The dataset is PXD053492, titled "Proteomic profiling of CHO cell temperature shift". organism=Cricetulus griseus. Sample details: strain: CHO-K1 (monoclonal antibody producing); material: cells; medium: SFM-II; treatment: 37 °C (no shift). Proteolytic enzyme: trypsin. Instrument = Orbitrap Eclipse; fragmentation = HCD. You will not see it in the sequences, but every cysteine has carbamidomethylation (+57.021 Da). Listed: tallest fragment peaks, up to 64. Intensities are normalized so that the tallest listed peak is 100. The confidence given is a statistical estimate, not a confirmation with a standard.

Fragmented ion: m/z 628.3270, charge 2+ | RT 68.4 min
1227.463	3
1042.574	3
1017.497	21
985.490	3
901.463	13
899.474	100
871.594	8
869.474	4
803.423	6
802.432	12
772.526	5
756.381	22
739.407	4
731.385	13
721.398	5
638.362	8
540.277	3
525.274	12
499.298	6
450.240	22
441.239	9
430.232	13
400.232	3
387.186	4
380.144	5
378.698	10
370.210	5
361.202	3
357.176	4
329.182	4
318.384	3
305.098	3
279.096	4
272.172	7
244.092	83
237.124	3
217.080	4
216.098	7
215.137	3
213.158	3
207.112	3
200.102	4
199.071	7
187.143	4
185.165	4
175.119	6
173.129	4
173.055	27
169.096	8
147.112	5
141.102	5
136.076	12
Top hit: DGALPATMVQPR (prob. 99%)
Formula: C53H90N16O17S
Monoisotopic mass: 1254.6391 Da
Neutral mass: 1254.639 Da
Order not shown by the fragments: D1-G2, P5-A6, T7-M8
What each peak is: 175.119 [y1], 272.172 [y2], 400.232 [y3], 499.298 [y4], 731.385 [y6], 899.474 [y8], 450.240 [y8^2], 173.055 [b2], 244.092 [b3], 357.176 [b4], 441.239 [y8-H2O^2], 216.098 [a3], 329.182 [a4], 141.102 [internal PA-CO], 169.096 [internal PA]
Likely co-fragmented peptide: RDPGVITYDLPTQPGEK (3+, m/z 629.33): 147.112 [y1], 430.232 [y4], 525.274 [b5], 638.362 [b6], 739.407 [b7], 869.474 [y8], 1017.497 [b9]